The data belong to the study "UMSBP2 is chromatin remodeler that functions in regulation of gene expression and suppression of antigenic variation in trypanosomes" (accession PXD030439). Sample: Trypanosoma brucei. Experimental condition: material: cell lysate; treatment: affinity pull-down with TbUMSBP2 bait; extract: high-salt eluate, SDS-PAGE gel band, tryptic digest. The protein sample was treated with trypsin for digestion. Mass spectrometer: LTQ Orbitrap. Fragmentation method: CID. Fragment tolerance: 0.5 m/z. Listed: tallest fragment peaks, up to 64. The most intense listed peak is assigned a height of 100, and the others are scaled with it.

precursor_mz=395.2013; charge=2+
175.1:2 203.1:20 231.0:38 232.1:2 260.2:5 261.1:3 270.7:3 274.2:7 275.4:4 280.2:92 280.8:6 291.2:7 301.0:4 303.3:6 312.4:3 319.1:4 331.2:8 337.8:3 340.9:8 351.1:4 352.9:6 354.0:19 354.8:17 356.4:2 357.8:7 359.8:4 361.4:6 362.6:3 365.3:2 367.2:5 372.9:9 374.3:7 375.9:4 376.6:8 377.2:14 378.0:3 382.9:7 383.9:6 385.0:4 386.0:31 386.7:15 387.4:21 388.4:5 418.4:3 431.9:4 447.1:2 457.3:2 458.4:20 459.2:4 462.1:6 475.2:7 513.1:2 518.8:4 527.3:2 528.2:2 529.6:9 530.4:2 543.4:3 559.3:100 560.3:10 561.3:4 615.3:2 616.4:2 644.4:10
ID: MVPTADR (confidence 75%)
Precursor neutral mass: 788.388 Da
Peak labels:
175.1 2 y1
203.1 20 a2
231.0 38 b2
232.1 2 n/a
260.2 5 n/a
261.1 3 n/a
270.7 3 n/a
274.2 7 n/a
275.4 4 n/a
280.2 92 y5²⁺
280.8 6 n/a
291.2 7 n/a
301.0 4 n/a
303.3 6 n/a
312.4 3 n/a
319.1 4 n/a
331.2 8 n/a
337.8 3 n/a
340.9 8 n/a
351.1 4 n/a
352.9 6 n/a
354.0 19 n/a
354.8 17 n/a
356.4 2 n/a
357.8 7 n/a
359.8 4 n/a
361.4 6 n/a
362.6 3 n/a
365.3 2 n/a
367.2 5 n/a
372.9 9 n/a
374.3 7 n/a
375.9 4 n/a
376.6 8 n/a
377.2 14 n/a
378.0 3 n/a
382.9 7 n/a
383.9 6 n/a
385.0 4 n/a
386.0 31 prec-H2O²⁺
386.7 15 n/a
387.4 21 n/a
388.4 5 n/a
418.4 3 n/a
431.9 4 n/a
447.1 2 n/a
457.3 2 n/a
458.4 20 n/a
459.2 4 n/a
462.1 6 n/a
475.2 7 n/a
513.1 2 n/a
518.8 4 n/a
527.3 2 n/a
528.2 2 n/a
529.6 9 n/a
530.4 2 n/a
543.4 3 n/a
559.3 100 y5
560.3 10 y5 isotope
561.3 4 n/a
615.3 2 b6
616.4 2 n/a
644.4 10 n/a